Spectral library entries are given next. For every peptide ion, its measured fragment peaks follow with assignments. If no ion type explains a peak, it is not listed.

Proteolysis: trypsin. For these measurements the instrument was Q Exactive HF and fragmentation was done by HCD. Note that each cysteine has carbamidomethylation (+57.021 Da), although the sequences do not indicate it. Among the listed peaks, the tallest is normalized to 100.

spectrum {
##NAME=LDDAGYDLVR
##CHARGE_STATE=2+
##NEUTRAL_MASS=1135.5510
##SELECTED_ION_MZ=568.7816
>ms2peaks
136.076  65.8 [immonium Y], 159.077  16.7 [int DA-CO],
175.119  60.4 [y1], 187.073  18.2 [int DA],
201.123  71.6 [a2], 229.118  63.7 [b2],
344.145  54.4 [b3], 370.245  18.7 [y3-NH3],
387.272  38.3 [y3], 502.299  29.0 [y4],
722.388  82.3 [y6], 793.420  72.6 [y7],
908.449  100.0 [y8], 1023.467  82.7 [y9]
}
Assignment confidence: confident

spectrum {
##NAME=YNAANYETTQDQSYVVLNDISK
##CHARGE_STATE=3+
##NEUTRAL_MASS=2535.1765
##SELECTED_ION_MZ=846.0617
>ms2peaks
101.071  11.7 [immonium Q], 129.102  7.2 [y1-H2O],
136.076  100.0 [immonium Y], 147.113  9.9 [y1],
186.087  6.4 [int NA], 201.123  6.3 [int IS],
230.113  11.1 [int TQ], 234.144  19.0 [y2],
244.092  12.6 [int QD], 250.118  9.2 [a2],
257.124  7.3 [int NAA], 278.114  30.9 [b2],
343.162  14.5 [int LND], 347.228  11.0 [y3],
349.150  19.0 [b3], 420.188  10.7 [b4],
442.230  12.1 [int VLND], 462.256  10.7 [y4],
517.205  6.6 [b5-NH3], 534.229  9.1 [b5],
576.300  21.8 [y5], 689.382  34.5 [y6],
788.450  50.5 [y7], 887.518  31.7 [y8],
1050.581  16.2 [y9], 1137.618  17.4 [y10]
}
Assignment confidence: probable

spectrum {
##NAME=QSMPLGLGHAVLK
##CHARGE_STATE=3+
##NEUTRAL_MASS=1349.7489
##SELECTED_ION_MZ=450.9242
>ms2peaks
101.071  22.2 [a1], 104.053  100.0 [immonium M],
110.072  31.4 [immonium H], 129.102  52.6 [y1-H2O],
130.086  44.5 [y1-NH3], 147.113  67.3 [y1],
183.149  74.1 [int PL-CO], 198.087  18.2 [b2-H2O],
211.144  29.0 [int PL], 216.098  13.5 [b2],
260.196  21.4 [y2], 266.124  18.3 [int GHA],
268.165  12.5 [int PLG], 329.128  35.0 [b3-H2O],
335.545  22.1 [y10 3+], 365.192  17.1 [int GLGH],
397.747  23.0 [y8 2+], 444.921  13.9 [precursor-H2O 3+],
454.289  16.9 [y9 2+], 502.814  38.1 [y10 2+],
596.289  17.7 [b6-H2O], 624.381  33.3 [y6],
794.487  53.3 [y8], 907.573  15.6 [y9]
}
Assignment confidence: confident

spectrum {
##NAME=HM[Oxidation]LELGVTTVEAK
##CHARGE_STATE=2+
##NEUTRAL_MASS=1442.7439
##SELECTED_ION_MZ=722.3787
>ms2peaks
102.055  10.2 [immonium E], 104.053  9.3 [immonium M],
110.072  100.0 [immonium H], 129.103  48.4 [y1-H2O],
130.086  27.5 [y1-NH3], 147.113  44.8 [y1],
218.150  35.9 [y2], 221.103  29.2 [b2-CH4SO],
243.135  12.5 [int LE], 285.102  47.4 [b2],
329.183  19.2 [y3-H2O], 334.187  9.9 [b3-CH4SO],
340.169  24.0 [b6-H2O 2+], 347.192  19.4 [y3],
527.227  15.7 [b4], 690.377  56.2 [precursor-CH4SO 2+],
697.326  12.1 [b6], 796.409  15.9 [b7],
804.447  25.1 [y8], 1159.650  30.1 [y11]
}
Assignment confidence: confident

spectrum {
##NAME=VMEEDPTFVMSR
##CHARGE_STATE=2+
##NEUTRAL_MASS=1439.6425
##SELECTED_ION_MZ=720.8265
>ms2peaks
102.055  8.9 [immonium E], 104.053  18.8 [immonium M],
120.081  8.4 [immonium F], 175.119  10.5 [y1],
203.121  97.6 [a2], 231.115  26.8 [b2],
259.092  8.9 [int EE], 261.091  16.0 [int ME],
393.192  11.6 [y3], 419.215  16.4 [y7 2+],
492.255  8.5 [y4], 740.374  7.2 [y6],
820.412  7.8 [y7-NH3], 837.427  100.0 [y7],
952.448  23.5 [y8], 1081.490  25.9 [y9],
1210.531  48.7 [y10]
}
Assignment confidence: confident

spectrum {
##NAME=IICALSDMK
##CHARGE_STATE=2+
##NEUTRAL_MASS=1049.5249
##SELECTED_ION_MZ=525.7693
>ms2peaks
104.053  4.9 [immonium M], 129.102  17.6 [y1-H2O],
130.086  4.5 [y1-NH3], 133.043  21.8 [immonium C(cam)],
147.113  14.5 [y1], 157.133  11.2 [int AL-CO],
173.128  4.1 [int LS-CO], 185.128  5.9 [int AL],
199.180  100.0 [a2], 201.123  4.8 [int LS],
204.080  10.9 [int CA-CO], 227.175  18.4 [b2],
232.075  21.2 [int CA], 274.122  4.2 [int IC],
278.153  29.2 [y2], 316.149  3.0 [int LSD],
345.159  17.0 [int ICA], 387.210  4.9 [b3],
393.179  11.0 [y3], 412.683  4.8 [y7 2+],
480.211  21.6 [y4], 593.296  15.9 [y5],
664.333  22.3 [y6], 806.346  3.8 [y7-H2O],
807.333  6.7 [y7-NH3], 824.363  72.2 [y7],
937.447  14.1 [y8]
}
Assignment confidence: confident